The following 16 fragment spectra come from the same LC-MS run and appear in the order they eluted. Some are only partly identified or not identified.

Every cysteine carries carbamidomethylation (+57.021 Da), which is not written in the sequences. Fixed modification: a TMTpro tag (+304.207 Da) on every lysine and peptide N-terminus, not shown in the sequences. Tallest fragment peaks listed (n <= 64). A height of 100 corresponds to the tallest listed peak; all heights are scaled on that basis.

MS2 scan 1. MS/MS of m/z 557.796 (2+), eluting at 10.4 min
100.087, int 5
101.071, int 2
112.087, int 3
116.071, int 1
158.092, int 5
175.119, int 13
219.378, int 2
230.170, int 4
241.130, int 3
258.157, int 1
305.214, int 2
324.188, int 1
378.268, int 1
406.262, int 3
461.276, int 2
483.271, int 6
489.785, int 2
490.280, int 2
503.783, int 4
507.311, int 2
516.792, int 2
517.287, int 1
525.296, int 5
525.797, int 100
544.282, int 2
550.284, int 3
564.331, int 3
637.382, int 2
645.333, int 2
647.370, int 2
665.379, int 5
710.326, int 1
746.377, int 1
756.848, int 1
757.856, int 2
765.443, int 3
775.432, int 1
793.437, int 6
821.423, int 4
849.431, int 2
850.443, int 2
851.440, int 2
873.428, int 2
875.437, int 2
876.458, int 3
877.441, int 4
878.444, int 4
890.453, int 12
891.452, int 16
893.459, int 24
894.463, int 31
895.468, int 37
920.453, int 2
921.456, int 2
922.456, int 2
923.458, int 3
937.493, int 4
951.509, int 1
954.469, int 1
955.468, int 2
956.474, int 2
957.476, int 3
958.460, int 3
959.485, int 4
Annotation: 175.119 y1 +R, 406.262 b1 +T, 507.311 b2 +T, 564.331 b3 +G, 665.379 b4 +T, 793.437 b5 +Q, 158.092 y1-NH3, 258.157 y2-CH4SO, 544.282 y5-CH4SO, 645.333 y6-CH4SO, 647.370 b4-H2O, 775.432 b5-H2O, 922.456 b6-H2O, 378.268 a1, 637.382 a4, 765.443 a5, 525.797 precursor-CH4SO++, 101.071 Q immonium, 112.087 R-NH3 immonium, 305.214 tag ion, 923.458 b6-H2O M+1
First choice: TTGTQM[+15.9949]R
Match confidence: 0.90
Close rivals: n/a
Formula: C38[13C]7H80N12[15N]2O16S
Precursor neutral mass: 1113.577 Da
Stretches of unproven order: none

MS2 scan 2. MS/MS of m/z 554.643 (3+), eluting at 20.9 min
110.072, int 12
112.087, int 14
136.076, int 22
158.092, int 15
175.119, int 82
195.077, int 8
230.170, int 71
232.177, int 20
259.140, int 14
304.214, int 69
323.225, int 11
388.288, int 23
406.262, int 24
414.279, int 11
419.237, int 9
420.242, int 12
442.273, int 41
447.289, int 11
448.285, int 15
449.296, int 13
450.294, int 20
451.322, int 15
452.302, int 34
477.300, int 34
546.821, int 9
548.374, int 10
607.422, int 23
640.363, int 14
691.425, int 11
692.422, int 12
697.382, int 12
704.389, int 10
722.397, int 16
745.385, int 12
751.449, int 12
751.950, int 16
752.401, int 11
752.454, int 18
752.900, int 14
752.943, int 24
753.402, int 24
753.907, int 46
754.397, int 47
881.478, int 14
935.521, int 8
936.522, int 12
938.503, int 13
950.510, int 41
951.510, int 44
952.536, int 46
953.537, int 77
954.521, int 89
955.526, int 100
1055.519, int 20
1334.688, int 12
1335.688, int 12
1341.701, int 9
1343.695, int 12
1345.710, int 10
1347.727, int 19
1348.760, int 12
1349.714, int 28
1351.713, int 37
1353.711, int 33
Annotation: 175.119 y1 +R, 607.422 y2 +K, 304.214 y2++, 406.262 b1 +T, 477.300 b2 +A, 640.363 b3 +Y, 697.382 b4 +G, 158.092 y1-NH3, 112.087 R-NH3 immonium, 136.076 Y immonium
First choice: TAYGNEDKR
Match confidence: 0.99
Close rivals: n/a
Formula: C59[13C]14H118N16[15N]4O23
Precursor neutral mass: 1660.907 Da
Stretches of unproven order: N5-D7

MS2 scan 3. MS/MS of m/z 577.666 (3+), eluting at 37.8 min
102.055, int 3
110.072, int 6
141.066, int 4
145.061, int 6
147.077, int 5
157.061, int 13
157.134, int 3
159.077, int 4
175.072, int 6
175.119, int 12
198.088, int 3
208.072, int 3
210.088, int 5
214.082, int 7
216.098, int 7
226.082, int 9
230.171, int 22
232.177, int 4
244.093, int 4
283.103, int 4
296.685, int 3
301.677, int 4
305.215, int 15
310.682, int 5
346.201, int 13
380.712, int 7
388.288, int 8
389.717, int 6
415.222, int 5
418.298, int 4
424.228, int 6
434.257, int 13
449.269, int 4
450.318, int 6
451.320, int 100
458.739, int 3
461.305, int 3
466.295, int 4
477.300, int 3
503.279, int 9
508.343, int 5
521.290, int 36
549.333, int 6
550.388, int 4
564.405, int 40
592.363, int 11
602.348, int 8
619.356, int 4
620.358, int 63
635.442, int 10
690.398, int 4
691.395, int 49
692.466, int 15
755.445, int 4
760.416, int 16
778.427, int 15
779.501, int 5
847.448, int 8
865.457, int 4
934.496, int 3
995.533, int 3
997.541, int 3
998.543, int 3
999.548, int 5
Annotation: 451.320 y1 +K, 564.405 y2 +L, 635.442 y3 +A, 692.466 y4 +G, 779.501 y5 +S, 434.257 b1 +E, 521.290 b2 +S, 620.358 b3 +V, 691.395 b4 +A, 778.427 b5 +S, 865.457 b6 +S, 503.279 b2-H2O, 602.348 b3-H2O, 760.416 b5-H2O, 847.448 b6-H2O, 592.363 a3, 141.066 int(AS-H2O), 145.061 int(SG), 147.077 int(SS-CO), 157.061 int(SS-H2O), 159.077 int(AS), 175.072 int(SS), 198.088 int(SGA-H2O), 216.098 int(SGA), 102.055 E immonium, 305.215 tag ion
First choice: ESVASSSSGALK
Match confidence: 0.99
Close rivals: n/a
Formula: C61[13C]14H129N15[15N]4O26
Precursor neutral mass: 1729.976 Da
Stretches of unproven order: none

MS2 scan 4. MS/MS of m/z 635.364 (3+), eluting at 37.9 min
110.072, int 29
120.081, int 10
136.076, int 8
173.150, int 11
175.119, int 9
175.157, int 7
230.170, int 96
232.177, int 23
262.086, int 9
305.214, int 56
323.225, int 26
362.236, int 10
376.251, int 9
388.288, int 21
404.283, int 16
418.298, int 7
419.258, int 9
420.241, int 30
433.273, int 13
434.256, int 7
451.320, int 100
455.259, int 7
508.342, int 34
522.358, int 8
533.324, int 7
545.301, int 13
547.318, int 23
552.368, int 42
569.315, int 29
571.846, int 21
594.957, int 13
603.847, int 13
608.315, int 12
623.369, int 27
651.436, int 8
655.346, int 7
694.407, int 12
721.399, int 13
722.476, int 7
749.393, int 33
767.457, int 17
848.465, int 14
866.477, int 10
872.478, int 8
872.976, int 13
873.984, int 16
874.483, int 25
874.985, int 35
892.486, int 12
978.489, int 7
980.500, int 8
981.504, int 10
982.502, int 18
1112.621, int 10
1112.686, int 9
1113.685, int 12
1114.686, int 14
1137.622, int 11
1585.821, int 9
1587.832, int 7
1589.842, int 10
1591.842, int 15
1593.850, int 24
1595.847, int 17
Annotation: 451.320 y1 +K, 552.368 y2 +T, 767.457 y5 +GGT, 404.283 b1 +V, 455.259 b5++, 1137.622 b7 +ID, 569.315 b7++, 892.486 b5-NH3, 136.076 Y immonium, 305.214 tag ion
First choice: VYRGEIDGGTTK
Match confidence: 0.90
Close rivals: n/a
Formula: C71[13C]14H140N18[15N]4O26
Precursor neutral mass: 1903.070 Da
Stretches of unproven order: Y2-E5, I6-D7, G8-T10

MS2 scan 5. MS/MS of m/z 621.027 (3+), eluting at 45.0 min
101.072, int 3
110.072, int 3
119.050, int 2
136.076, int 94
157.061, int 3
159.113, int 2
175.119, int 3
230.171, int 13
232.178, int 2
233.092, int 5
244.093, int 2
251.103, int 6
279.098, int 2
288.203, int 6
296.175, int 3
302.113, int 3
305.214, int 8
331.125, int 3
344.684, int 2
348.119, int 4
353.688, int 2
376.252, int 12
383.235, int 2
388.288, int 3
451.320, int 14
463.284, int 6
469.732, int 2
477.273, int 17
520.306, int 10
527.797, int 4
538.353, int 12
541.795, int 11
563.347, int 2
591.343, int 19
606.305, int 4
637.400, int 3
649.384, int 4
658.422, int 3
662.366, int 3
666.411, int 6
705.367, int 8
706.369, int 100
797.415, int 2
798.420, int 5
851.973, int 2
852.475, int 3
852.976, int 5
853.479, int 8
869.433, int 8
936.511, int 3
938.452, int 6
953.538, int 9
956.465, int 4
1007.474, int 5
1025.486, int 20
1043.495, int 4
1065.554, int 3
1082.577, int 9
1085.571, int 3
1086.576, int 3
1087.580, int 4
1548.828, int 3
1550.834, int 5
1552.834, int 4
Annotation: 451.320 y1 +K, 538.353 y2 +S, 666.411 y3 +Q, 953.538 b5, 477.273 b5++, 1082.577 b6 +E, 541.795 b6++, 662.366 b8++ +IQ, 649.384 y3-NH3, 658.422 b3-NH3, 936.511 b5-NH3, 1065.554 b6-NH3, 101.072 Q immonium, 136.076 Y immonium, 305.214 tag ion
First choice: RLTYDEIQSK
Match confidence: 0.99
Close rivals: n/a
Formula: C70[13C]14H139N17[15N]4O25
Precursor neutral mass: 1860.059 Da
Stretches of unproven order: R1-D5

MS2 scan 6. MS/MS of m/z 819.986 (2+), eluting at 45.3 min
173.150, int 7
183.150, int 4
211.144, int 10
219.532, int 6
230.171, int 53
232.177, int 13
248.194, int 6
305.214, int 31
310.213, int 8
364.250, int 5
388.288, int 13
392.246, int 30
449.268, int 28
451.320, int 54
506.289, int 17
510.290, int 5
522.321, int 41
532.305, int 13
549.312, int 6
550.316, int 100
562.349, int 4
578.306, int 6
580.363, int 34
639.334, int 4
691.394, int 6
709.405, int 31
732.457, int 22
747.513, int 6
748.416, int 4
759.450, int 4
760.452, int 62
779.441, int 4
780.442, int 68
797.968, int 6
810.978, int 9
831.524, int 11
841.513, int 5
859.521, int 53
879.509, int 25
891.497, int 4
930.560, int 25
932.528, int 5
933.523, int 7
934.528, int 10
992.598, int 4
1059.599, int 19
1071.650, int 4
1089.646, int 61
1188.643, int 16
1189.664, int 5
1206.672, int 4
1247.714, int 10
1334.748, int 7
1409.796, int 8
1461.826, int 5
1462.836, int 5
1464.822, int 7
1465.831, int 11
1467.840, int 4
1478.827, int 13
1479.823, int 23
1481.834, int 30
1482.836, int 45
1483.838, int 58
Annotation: 451.320 y1 +K, 580.363 y2 +E, 709.405 y3 +E, 780.442 y4 +A, 879.509 y5 +V, 992.598 y6 +L, 1089.646 y7 +P, 1247.714 y9 +GT, 392.246 b1 +S, 449.268 b2 +G, 550.316 b3 +T, 760.452 b5 +PL, 859.521 b6 +V, 930.560 b7 +A, 1059.599 b8 +E, 1188.643 b9 +E, 562.349 y2-H2O, 691.394 y3-H2O, 532.305 b3-H2O, 841.513 b6-H2O, 364.250 a1, 522.321 a3, 732.457 a5, 831.524 a6, 810.978 precursor-H2O++, 183.150 int(PL-CO), 211.144 int(PL), 310.213 int(PLV), 510.290 int(PLVAE), 639.334 int(PLVAEE), 305.214 tag ion
First choice: SGTPLVAEEK
Match confidence: 0.99
Close rivals: n/a
Formula: C60[13C]14H125N13[15N]4O23
Precursor neutral mass: 1637.957 Da
Stretches of unproven order: none

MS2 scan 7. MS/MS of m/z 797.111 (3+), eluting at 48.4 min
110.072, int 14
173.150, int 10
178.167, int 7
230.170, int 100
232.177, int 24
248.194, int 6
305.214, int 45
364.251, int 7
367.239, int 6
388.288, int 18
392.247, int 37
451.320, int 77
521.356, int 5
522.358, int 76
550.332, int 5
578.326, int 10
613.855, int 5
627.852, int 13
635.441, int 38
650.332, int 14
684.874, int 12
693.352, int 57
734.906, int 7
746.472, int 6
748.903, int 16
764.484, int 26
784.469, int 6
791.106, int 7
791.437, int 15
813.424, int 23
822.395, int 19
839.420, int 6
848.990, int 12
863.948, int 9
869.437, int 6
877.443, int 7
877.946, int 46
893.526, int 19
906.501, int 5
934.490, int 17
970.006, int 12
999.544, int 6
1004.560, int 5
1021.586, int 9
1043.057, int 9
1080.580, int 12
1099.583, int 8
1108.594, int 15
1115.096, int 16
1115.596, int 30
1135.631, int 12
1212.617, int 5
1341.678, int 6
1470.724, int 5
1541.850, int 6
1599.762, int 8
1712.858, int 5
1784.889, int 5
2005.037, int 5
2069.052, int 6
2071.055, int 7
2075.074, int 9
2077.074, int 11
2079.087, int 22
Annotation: 451.320 y1 +K, 522.358 y2 +A, 635.441 y3 +I, 764.484 y4 +E, 893.526 y5 +E, 1021.586 y6 +Q, 1135.631 y7 +N, 784.469 y8++ +K, 848.990 y9++ +E, 906.501 y10++ +D, 999.544 y11++ +W, 392.247 b1 +S, 578.326 b2 +W, 693.352 b3 +D, 822.395 b4 +E, 627.852 b5++ +K, 684.874 b6++ +N, 748.903 b7++ +Q, 813.424 b8++ +E, 877.946 b9++ +E, 934.490 b10++ +I, 970.006 b11++ +A, 746.472 y4-H2O, 1004.560 y6-NH3, 869.437 b9-NH3++, 364.251 a1, 550.332 a2, 791.106 precursor-H2O+++, 791.437 precursor-NH3+++, 305.214 tag ion
First choice: SWDEKNQEEIAK
Match confidence: 0.99
Close rivals: n/a
Formula: C87[13C]21H172N20[15N]6O33
Precursor neutral mass: 2388.311 Da
Stretches of unproven order: none

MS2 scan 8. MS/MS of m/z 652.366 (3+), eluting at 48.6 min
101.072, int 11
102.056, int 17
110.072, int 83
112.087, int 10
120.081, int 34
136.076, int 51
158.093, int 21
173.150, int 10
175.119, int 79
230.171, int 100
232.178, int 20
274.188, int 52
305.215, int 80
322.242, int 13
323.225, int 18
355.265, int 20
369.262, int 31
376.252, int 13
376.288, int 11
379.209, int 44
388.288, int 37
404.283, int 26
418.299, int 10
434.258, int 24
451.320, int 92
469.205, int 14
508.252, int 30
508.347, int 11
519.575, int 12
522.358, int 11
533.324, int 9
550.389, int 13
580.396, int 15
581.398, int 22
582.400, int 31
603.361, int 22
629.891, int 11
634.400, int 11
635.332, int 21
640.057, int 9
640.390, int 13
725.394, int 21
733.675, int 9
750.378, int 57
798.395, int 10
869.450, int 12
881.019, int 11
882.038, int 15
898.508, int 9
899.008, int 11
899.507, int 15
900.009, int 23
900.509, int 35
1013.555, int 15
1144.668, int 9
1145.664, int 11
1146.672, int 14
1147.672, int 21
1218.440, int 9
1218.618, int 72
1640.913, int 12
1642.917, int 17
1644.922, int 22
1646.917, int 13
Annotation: 175.119 y1 +R, 379.209 y3 +GF, 508.252 y4 +E, 750.378 y6 +IE, 369.262 b1++ +K, 603.361 b6++, 158.093 y1-NH3, 101.072 Q immonium, 102.056 E immonium, 112.087 R-NH3 immonium, 120.081 F immonium, 305.215 tag ion
First choice: KPGAQDIEEGFR
Match confidence: 0.90
Close rivals: n/a
Formula: C74[13C]14H141N19[15N]4O26
Organism: Arabidopsis thaliana
Precursor neutral mass: 1954.076 Da
Stretches of unproven order: P2-D6, I7-E8, G10-F11

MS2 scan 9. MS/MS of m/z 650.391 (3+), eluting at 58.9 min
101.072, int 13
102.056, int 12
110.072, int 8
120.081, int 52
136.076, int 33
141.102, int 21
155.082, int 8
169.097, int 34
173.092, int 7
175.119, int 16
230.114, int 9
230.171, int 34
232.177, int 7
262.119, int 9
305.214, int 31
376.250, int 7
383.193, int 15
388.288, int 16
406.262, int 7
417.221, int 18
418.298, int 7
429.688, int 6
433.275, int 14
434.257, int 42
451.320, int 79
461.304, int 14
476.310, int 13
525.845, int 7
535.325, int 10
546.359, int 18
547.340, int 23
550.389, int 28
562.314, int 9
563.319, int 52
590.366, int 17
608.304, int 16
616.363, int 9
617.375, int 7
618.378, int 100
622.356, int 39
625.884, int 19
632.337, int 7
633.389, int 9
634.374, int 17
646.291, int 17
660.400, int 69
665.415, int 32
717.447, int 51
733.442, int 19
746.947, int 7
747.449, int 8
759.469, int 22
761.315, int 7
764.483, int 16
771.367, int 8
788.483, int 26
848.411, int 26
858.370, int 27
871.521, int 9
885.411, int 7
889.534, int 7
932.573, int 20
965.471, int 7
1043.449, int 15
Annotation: 451.320 y1 +K, 550.389 y2 +V, 665.415 y3 +D, 764.483 y4 +V, 932.573 y6 +PA, 434.257 b1 +E, 547.340 b2 +L, 618.378 b3 +A, 717.447 b4 +V, 788.483 b5 +A, 889.534 b6 +T, 871.521 b6-H2O, 406.262 a1, 383.193 int(PAVD), 101.072 Q immonium, 102.056 E immonium, 305.214 tag ion
First choice: ELAVATQPAVDVK
Match confidence: 0.99
Close rivals: n/a
Formula: C75[13C]14H151N17[15N]4O26
Precursor neutral mass: 1948.151 Da
Stretches of unproven order: P8-A9

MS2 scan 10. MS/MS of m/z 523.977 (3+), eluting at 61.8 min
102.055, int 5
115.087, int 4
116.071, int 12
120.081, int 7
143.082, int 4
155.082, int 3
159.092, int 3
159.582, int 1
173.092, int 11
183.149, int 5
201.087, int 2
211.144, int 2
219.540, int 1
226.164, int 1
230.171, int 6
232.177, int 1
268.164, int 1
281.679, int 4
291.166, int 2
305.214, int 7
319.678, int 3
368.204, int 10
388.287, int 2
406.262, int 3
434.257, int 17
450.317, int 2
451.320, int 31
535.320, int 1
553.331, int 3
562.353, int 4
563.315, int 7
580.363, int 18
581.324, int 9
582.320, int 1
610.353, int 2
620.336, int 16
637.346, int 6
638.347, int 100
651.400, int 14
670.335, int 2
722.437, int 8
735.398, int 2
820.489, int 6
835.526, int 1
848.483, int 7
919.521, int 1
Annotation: 451.320 y1 +K, 226.164 y1++, 580.363 y2 +E, 651.400 y3 +A, 722.437 y4 +A, 835.526 y5 +L, 434.257 b1 +E, 581.324 b2 +F, 638.347 b3 +G, 735.398 b4 +P, 848.483 b5 +L, 919.521 b6 +A, 562.353 y2-H2O, 281.679 y2-H2O++, 563.315 b2-H2O, 620.336 b3-H2O, 406.262 a1, 553.331 a2, 610.353 a3, 820.489 a5, 115.087 int(AA-CO), 143.082 int(AA), 155.082 int(GP), 173.092 int(AE-CO), 183.149 int(PL-CO), 201.087 int(AE), 211.144 int(PL), 268.164 int(GPL), 102.055 E immonium, 120.081 F immonium, 305.214 tag ion
First choice: EFGPLAAEK
Match confidence: 0.99
Close rivals: n/a
Formula: C60[13C]14H118N12[15N]4O20
Precursor neutral mass: 1568.909 Da
Stretches of unproven order: none

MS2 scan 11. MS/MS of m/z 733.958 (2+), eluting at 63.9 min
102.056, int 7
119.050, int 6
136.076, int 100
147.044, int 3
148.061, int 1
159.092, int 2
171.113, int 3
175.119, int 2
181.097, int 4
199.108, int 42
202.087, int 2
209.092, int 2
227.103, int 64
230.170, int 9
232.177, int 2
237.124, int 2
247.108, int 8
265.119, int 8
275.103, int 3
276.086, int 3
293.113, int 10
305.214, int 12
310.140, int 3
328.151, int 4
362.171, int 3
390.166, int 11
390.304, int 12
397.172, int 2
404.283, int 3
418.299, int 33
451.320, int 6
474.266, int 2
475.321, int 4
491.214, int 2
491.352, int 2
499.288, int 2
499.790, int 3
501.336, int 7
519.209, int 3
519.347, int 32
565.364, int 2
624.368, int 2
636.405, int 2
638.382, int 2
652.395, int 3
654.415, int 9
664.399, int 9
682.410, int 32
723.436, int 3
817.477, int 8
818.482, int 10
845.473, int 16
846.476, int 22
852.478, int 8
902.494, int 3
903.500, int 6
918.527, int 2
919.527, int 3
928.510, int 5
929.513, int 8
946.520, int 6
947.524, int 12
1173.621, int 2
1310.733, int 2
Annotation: 451.320 y1 +K, 418.299 b1 +L, 903.500 b5, 918.527 y5-H2O, 390.304 a1, 102.056 E immonium, 305.214 tag ion
First choice: LLEQDLK
Match confidence: 0.55
Close rivals: n/a
Precursor neutral mass: 1465.901 Da

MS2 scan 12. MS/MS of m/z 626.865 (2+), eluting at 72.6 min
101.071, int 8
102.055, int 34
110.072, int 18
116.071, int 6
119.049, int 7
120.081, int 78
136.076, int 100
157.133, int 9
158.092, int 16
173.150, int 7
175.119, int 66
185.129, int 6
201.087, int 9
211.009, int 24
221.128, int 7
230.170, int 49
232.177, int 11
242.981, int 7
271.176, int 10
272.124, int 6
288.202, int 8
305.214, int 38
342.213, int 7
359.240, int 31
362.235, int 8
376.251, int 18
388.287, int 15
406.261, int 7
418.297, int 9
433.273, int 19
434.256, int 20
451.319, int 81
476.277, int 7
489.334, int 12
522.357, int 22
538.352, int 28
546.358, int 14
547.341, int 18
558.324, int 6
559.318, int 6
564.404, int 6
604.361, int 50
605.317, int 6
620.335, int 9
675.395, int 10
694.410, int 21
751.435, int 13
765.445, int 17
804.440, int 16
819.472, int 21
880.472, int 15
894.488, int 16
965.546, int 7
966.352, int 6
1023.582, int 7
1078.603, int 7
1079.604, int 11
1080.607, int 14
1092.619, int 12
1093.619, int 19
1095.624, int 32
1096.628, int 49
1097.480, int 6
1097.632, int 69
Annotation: 175.119 y1 +R, 288.202 y2 +L, 359.240 y3 +A, 559.318 y5 +AE, 819.472 y7 +LF, 434.256 b1 +E, 547.341 b2 +L, 694.410 b3 +F, 765.445 b4 +A, 894.488 b5 +E, 1078.603 b7 +AL, 158.092 y1-NH3, 271.176 y2-NH3, 342.213 y3-NH3, 406.261 a1, 272.124 int(AEA), 102.055 E immonium, 120.081 F immonium, 305.214 tag ion
First choice: ELFAEALR
Match confidence: 0.99
Close rivals: n/a
Formula: C51[13C]7H94N12[15N]2O16
Precursor neutral mass: 1251.715 Da
Stretches of unproven order: none

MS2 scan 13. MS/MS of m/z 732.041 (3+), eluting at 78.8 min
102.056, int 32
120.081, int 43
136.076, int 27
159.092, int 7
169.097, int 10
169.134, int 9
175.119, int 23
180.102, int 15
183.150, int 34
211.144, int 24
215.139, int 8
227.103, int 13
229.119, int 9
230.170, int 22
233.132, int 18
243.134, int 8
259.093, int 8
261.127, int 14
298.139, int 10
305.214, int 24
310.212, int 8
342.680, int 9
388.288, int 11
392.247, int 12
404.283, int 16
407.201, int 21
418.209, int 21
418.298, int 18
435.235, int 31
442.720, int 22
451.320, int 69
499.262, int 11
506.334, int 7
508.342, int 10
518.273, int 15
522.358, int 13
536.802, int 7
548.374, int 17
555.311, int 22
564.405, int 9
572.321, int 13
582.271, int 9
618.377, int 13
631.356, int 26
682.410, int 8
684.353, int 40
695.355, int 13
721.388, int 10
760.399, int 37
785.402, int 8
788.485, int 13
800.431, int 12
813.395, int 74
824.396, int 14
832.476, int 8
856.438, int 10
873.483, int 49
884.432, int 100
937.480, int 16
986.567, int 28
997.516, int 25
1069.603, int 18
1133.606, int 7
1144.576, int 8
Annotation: 175.119 y1 +R, 435.235 y3 +PY, 582.271 y4 +M[+15.9949], 695.355 y5 +L, 824.396 y6 +E, 937.480 y7 +L, 392.247 b1 +S, 555.311 b2 +Y, 684.353 b3 +E, 813.395 b4 +E, 884.432 b5 +A, 997.516 b6 +L, 418.209 y3-NH3, 518.273 y4-CH4SO, 631.356 y5-CH4SO, 760.399 y6-CH4SO, 873.483 y7-CH4SO, 986.567 y8-CH4SO, 1133.606 y9-CH4SO, 785.402 a4, 856.438 a5, 102.056 E immonium, 136.076 Y immonium, 305.214 tag ion
First choice: SYEEALM[+15.9949]ILELM[+15.9949]PYR
Match confidence: 0.99
Close rivals: n/a
Formula: C92[13C]7H157N19[15N]2O30S2
Organism: Arabidopsis thaliana
Precursor neutral mass: 2193.101 Da
Stretches of unproven order: M7-I8, P13-Y14

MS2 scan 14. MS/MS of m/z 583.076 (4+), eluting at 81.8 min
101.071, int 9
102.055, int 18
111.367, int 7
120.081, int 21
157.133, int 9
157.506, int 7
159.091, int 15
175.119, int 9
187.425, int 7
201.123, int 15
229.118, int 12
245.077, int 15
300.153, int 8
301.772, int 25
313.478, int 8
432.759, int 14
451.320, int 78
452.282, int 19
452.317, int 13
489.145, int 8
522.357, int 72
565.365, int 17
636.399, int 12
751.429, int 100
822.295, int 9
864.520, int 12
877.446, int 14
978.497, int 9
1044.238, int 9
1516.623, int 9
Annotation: 451.320 y1 +K, 522.357 y2 +A, 452.282 b1 +F, 565.365 b2 +L, 636.399 b3 +A, 751.429 b4 +D, 864.520 b5 +L, 201.123 int(DL-CO), 229.118 int(DL), 245.077 int(DE), 300.153 int(LAD), 489.145 int(DEED), 102.055 E immonium, 120.081 F immonium
First choice: FLADLASAIDEEDIAK
Match confidence: 0.90
Close rivals: n/a
Formula: C92[13C]14H171N19[15N]4O34
Precursor neutral mass: 2328.275 Da
Stretches of unproven order: A6-I14

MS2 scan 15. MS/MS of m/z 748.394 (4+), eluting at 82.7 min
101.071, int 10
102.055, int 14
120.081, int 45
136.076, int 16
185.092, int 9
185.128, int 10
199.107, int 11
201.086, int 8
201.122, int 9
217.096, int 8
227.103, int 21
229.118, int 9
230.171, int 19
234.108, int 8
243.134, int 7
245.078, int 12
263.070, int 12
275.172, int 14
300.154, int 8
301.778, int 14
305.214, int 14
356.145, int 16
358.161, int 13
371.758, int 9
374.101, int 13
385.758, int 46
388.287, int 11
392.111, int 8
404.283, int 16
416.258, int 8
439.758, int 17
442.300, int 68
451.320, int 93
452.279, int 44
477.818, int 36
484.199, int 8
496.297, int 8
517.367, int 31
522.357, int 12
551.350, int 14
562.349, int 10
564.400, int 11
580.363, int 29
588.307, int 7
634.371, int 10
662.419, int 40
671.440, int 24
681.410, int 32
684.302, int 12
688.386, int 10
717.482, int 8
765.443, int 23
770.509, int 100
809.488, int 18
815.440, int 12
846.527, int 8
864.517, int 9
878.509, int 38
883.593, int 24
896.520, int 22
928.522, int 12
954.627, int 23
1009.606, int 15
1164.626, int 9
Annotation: 451.320 y1 +K, 580.363 y2 +E, 681.410 y3 +T, 452.279 b1 +F, 662.419 b3 +PI, 809.488 b4 +F, 896.520 b5 +S, 1009.606 b6 +I, 562.349 y2-H2O, 878.509 b5-H2O, 356.145 int(PEE), 358.161 int(LED), 374.101 int(EDM[+15.9949]-H2O), 392.111 int(EDM[+15.9949]), 101.071 Q immonium, 102.055 E immonium, 120.081 F immonium, 305.214 tag ion
First choice: FPIFSILEDM[+15.9949]LEAPEEQTEK
Match confidence: 0.90
Close rivals: n/a
Formula: C123[13C]14H214N24[15N]4O43S
Organism: Arabidopsis thaliana
Precursor neutral mass: 2989.547 Da
Stretches of unproven order: P2-I3, L7-Q17

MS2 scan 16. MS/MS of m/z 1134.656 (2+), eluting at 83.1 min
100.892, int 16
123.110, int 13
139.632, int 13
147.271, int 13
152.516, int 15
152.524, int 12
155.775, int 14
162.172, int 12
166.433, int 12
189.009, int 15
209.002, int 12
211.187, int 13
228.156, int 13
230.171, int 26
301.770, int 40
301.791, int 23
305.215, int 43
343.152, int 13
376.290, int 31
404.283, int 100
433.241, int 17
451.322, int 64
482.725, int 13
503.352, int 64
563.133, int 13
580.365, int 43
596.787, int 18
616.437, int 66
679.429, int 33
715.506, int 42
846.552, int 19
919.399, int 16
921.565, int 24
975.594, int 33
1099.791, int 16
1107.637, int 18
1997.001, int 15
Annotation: 451.322 y1 +K, 580.365 y2 +E, 679.429 y3 +V, 921.565 y5 +EL, 1107.637 y7 +AD, 404.283 b1 +V, 503.352 b2 +V, 616.437 b3 +L, 715.506 b4 +V, 846.552 b5 +M, 975.594 b6 +E, 376.290 a1, 305.215 tag ion
First choice: VVLVMESVADELVEK
Match confidence: 0.99
Close rivals: n/a
Formula: C89[13C]14H176N18[15N]4O31S
Precursor neutral mass: 2267.297 Da
Stretches of unproven order: S7-V8, A9-D10, E11-L12

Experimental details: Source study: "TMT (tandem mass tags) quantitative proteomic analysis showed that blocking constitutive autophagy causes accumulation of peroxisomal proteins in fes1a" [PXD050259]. Organism: Arabidopsis thaliana. Conditions of this sample: material: seedlings; medium: MS solid medium. Enzymatic digestion was performed using trypsin. Instrument used: Q Exactive HF. Fragmentation used: HCD.